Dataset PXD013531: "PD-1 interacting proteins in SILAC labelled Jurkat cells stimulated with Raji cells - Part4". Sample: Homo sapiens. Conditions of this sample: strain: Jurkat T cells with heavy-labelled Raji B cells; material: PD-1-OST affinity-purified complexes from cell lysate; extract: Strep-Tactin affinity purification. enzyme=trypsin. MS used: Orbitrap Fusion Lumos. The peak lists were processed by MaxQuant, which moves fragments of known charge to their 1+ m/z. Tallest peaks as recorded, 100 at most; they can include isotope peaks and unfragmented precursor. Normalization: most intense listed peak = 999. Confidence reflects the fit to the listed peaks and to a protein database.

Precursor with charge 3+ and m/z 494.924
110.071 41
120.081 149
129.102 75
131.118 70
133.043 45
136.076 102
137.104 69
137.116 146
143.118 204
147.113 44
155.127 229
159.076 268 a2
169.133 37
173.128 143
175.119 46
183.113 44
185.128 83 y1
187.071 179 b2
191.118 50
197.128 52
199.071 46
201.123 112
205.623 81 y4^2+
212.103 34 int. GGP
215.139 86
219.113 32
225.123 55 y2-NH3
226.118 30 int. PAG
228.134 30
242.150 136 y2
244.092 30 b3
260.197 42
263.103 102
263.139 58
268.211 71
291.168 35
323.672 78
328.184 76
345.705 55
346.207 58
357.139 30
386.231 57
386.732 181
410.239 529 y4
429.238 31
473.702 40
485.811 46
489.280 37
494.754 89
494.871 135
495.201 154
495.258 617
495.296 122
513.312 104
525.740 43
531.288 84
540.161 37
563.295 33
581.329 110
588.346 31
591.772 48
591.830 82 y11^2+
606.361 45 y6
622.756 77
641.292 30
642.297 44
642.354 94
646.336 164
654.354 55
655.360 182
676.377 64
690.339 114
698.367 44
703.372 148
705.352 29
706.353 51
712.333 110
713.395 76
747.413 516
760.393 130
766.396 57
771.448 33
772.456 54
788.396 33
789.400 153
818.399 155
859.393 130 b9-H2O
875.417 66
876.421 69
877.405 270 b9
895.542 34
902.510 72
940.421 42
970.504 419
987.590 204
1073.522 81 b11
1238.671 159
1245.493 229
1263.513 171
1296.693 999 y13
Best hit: DAGGPR(+10.01)PESPVPAGR(+10.01)
Certainty: very strong, 99%
Other possibilities: none close
Modifications: a heavy SILAC label on R6 and a heavy SILAC label on R15
Share of listed intensity explained: 27%
Cleavages seen: 7 of 14
Order not fixed by the main ion series: D1-A2, P5-S9, P10-V11, P12-A13